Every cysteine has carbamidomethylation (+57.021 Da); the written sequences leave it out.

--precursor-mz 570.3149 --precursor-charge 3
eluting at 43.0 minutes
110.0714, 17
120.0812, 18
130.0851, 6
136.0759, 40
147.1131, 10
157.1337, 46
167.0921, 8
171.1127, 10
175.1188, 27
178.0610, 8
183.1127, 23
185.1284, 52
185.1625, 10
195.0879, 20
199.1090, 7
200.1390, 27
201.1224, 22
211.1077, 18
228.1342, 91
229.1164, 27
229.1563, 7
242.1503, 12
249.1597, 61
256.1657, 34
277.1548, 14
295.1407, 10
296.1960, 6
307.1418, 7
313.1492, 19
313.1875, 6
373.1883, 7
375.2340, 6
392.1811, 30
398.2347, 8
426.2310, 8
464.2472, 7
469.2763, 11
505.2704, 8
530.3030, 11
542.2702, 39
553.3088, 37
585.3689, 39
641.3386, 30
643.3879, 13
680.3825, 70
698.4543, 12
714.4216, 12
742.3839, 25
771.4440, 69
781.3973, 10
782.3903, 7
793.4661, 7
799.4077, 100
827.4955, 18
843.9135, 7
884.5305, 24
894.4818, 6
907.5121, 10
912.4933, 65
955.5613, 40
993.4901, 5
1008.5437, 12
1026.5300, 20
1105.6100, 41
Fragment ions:
110.0714  Imm-H
136.0759  Imm-Y
175.1188  y1
249.1597  a2
277.1548  b2
295.1407  internal-PTN-H2O
313.1492  internal-PTN
375.2340  y3
392.1811  b3
426.2310  internal-PTNL
505.2704  b4
553.3088  y10++
680.3825  y6
793.4661  y7
907.5121  y8
1105.6100  y10
First choice: YIDLVPTNLPHAVTR 0.99
Modifications: none
Chemical formula: C78H125N21O22
Theoretical neutral mass: 1707.9308 Da
Precursor mass error: -4.6 ppm
Matched intensity: 28%
Residues the ladder does not order: Y1-I2, P6-T7, P10-A12, V13-T14

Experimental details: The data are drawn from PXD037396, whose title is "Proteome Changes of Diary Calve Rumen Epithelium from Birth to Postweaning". Derived from Bos taurus. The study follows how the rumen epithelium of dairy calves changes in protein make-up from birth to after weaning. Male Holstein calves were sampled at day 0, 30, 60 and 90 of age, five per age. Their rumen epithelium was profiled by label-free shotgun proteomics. Conditions of this sample: strain: Holstein; material: rumen epithelium. Proteins were digested with trypsin. Instrument and fragmentation method: Q Exactive HF, HCD.